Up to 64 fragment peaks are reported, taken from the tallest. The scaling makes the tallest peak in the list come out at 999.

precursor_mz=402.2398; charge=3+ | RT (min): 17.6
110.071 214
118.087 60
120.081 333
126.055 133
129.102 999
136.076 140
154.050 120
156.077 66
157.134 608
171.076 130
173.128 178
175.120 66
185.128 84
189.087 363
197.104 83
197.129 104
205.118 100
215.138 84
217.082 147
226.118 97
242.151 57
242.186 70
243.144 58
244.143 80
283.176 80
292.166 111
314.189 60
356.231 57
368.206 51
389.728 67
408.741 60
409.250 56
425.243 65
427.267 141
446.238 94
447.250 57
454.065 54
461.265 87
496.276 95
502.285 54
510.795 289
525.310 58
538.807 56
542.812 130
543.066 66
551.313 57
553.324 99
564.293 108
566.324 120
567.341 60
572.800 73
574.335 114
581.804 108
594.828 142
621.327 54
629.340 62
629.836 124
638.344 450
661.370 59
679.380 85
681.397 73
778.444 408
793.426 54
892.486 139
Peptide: ALKNPGKYKSV
Chance of being right: 0.99
Elemental formula: C55H93N15O15
Explained intensity: 33%
Bonds covered: 8 of 10
Protein match: S-formylglutathione hydrolase (ESD, P10768)
Taxon: Homo sapiens
Measured neutral mass: 1203.698 Da
Fragment matches:
118.087,y1
136.076,imm(Y)
157.134,a2
185.128,b2
205.118,y2
283.176,int. PGK
356.231,int. LKN
389.728,y7²⁺
409.250,b4-H2O
427.267,b4
446.238,int. PGKY
496.276,y4
502.285,y9-NH3²⁺
510.795,y9²⁺
567.341,y10²⁺
574.335,int. PGKYK
661.370,int. PGKYKS
681.397,y6
778.444,y7
892.486,y8

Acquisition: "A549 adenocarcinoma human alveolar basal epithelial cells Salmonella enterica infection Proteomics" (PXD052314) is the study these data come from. Species listed for the study: Escherichia coli and Homo sapiens. Experimental condition: strain: A549; material: cells. No enzymatic digestion preceded the measurement of these peptides. Spectra were recorded on Orbitrap Exploris 480 using HCD fragmentation.